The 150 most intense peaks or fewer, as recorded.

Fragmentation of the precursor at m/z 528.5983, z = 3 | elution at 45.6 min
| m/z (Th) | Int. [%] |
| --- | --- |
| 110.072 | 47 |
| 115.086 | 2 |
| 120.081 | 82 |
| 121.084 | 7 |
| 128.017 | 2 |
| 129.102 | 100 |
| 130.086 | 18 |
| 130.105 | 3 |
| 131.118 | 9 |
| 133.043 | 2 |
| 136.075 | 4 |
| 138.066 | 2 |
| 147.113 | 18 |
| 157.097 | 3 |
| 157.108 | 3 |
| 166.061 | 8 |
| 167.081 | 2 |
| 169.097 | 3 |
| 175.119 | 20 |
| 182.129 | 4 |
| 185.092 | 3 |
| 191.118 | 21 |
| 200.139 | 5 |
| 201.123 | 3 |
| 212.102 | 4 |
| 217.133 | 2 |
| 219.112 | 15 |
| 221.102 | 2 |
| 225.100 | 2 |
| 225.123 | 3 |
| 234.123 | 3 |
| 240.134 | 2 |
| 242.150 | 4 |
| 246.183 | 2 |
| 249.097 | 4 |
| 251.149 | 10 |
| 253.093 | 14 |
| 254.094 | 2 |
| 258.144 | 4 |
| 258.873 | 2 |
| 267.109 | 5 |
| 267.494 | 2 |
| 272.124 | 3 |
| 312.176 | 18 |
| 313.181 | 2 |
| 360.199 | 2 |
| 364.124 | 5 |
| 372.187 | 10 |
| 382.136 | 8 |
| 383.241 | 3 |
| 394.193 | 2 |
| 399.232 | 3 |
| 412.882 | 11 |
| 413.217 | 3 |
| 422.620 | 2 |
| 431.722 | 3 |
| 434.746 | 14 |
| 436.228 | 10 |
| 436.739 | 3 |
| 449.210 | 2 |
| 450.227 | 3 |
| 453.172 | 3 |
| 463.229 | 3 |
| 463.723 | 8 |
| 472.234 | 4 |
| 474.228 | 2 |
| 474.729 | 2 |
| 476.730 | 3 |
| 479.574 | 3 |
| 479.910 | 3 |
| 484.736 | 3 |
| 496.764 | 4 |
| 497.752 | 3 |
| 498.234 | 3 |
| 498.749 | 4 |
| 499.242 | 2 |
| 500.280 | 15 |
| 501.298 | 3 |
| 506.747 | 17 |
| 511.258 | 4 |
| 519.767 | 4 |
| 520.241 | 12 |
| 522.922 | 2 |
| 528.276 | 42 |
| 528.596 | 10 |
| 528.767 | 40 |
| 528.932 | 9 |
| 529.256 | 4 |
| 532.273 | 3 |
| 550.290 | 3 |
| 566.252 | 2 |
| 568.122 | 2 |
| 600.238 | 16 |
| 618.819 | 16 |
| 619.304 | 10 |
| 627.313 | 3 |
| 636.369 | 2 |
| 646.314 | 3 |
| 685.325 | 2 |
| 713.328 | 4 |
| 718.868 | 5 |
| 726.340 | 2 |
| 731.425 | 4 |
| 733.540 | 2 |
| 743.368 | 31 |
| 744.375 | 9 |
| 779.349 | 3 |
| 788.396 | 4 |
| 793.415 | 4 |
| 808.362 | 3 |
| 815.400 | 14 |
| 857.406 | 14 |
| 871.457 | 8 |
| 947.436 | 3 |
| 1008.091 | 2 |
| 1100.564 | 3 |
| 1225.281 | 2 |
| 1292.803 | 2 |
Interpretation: FAEHDIKPNQQEK (confident)
Molecular formula: C69H106N20O23
Error: -0.6 ppm
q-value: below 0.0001
Residues whose order the peaks leave open: Q10-E12
Peak annotations: 147.113 (y1 +K), 532.273 (y4 +QQE), 646.314 (y5 +N), 743.368 (y6 +P), 372.187 (y6²⁺), 871.457 (y7 +K), 550.290 (y9²⁺ +DI), 618.819 (y10²⁺ +H), 412.882 (y10³⁺), 718.868 (y12²⁺ +AE), 479.574 (y12³⁺), 219.112 (b2 +FA), 600.238 (b5 +EHD), 713.328 (b6 +I), 129.102 (y1-H2O), 130.086 (y1-NH3), 258.144 (y2-H2O), 726.340 (y6-NH3), 191.118 (a2), 685.325 (a6), 522.922 (p-NH3³⁺), 528.596 (p³⁺), 364.124 (EHD-H2O internal), 382.136 (EHD internal), 453.172 (AEHD internal), 110.072 (immonium H), 120.081 (immonium F), 121.084 (immonium F iso1), 130.105 (y1-H2O iso1), 413.217 (y10³⁺ iso1), 479.910 (y12³⁺ iso1), 528.932 (p³⁺ iso1), 744.375 (y6 iso1)

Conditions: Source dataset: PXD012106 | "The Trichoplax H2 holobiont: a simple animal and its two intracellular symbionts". The biological source of the sample is Trichoplax sp. H2. Metaproteomics of whole Trichoplax H2 animals hosting two intracellular bacterial symbionts. Pooled samples of 10 or 30 individuals were analysed to characterise symbiont physiology. No experimental contrast between conditions is designed. Recorded for this sample: material: whole animals. The proteins had been digested by trypsin. Spectra were recorded on Q Exactive using HCD fragmentation.